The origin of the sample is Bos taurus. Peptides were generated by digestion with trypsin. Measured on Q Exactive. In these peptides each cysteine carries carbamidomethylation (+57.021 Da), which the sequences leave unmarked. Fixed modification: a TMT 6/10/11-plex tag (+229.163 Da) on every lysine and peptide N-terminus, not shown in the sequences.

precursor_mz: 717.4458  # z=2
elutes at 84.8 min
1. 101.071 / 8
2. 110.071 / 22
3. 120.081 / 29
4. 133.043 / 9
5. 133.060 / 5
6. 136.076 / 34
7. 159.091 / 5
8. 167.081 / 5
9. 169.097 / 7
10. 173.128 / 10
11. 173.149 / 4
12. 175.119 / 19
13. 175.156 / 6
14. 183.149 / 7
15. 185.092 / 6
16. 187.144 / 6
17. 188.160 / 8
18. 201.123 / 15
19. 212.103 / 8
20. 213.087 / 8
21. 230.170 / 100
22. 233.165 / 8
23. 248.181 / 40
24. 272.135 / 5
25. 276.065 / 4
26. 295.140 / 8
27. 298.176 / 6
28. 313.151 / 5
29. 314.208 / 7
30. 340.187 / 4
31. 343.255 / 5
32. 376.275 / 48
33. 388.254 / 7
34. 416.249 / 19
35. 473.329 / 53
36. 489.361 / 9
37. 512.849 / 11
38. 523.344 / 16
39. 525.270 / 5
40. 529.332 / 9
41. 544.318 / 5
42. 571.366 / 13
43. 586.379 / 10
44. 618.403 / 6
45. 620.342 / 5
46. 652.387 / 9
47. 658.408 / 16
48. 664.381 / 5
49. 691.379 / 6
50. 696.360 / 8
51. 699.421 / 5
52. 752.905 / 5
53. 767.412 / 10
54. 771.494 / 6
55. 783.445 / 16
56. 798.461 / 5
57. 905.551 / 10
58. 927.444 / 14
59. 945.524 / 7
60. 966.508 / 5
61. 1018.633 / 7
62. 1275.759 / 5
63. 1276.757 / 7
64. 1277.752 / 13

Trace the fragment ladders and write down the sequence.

Precursor m/z = 717.4458, charge = 2+, neutral mass = 1432.877 Da.

y ladder, starting at 19.018 for water plus a proton, read from the C-terminus:
y1 376.275: +357.257 = K(+229.16)
y2 489.361: +113.086 = L/I
y3 618.403: +129.042 = E
y? 905.551: +287.148 = a gap, perhaps M + R
y? 1018.633: +113.082 = L/I
From the final y ion to the full peptide (MH+): 415.25 = W with the terminal +229.16

From the N-terminus, the b series, with one proton (1.007) as its origin:
b1 416.249: +415.242 = W with the terminal +229.16
b2 529.332: +113.083 = L/I
b? 945.524: +416.192 = an unread stretch
How far from the last b ion to MH+ minus water? 470.35 = a gap, perhaps K(+229.16) + L/I

So far the sequence reads WL(287.148 Da)ELK, with masses in place of the unread parts. L = Leu or Ile.

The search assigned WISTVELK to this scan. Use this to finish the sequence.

STV weighs 287.148, for the gap of 287.148.
Calculated mass 1432.870 Da; observed 1432.877 Da.

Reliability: high, 99%
Fragment ions: {"y1": 376.275, "y2": 489.361, "y3": 618.403, "y6": 905.551, "y7": 1018.633, "b1": 416.249, "b2": 529.332, "b6": 945.524, "a1": 388.254, "imm W": 159.091, "whole tag": 230.170}